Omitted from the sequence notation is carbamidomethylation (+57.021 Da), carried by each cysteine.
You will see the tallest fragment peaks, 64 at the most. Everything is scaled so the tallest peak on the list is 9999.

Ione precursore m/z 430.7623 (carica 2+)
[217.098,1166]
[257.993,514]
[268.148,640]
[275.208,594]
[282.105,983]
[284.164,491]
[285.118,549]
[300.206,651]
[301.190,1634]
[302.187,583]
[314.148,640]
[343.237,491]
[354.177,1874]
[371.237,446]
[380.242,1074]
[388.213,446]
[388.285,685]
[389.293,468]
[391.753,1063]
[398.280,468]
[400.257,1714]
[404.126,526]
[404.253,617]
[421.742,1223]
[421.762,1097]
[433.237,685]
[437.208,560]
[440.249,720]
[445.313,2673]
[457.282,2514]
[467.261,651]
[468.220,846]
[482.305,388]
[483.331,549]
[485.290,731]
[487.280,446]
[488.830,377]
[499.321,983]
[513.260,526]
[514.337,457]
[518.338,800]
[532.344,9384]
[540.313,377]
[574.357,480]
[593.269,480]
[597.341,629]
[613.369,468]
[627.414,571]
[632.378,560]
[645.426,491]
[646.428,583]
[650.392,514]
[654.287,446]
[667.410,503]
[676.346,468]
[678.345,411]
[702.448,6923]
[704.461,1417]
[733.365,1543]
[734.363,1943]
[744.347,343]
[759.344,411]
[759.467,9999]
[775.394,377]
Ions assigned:
  275.21 y2
  388.29 y3
  445.31 y4
  532.34 y5
  645.43 y6
  702.45 y7
  759.47 y8
  380.24 y8++
  514.34 y5-H2O
  627.41 y6-H2O
  371.24 y8-H2O++
  421.76 parent-H2O++
First choice: TGGLSGIKK - 0.99
Modified residues: none
Molecular formula: C37H69N11O12
Mass error: -3.1 ppm
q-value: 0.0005
Order taken from the database: none

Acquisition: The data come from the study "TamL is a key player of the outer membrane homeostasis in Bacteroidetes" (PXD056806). The sample under study is from Flavobacterium johnsoniae. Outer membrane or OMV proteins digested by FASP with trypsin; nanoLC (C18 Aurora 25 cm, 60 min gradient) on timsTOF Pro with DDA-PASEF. Conditions of this sample: medium: CYE medium. Protease for the digest: trypsin. The instrument was timsTOF Pro.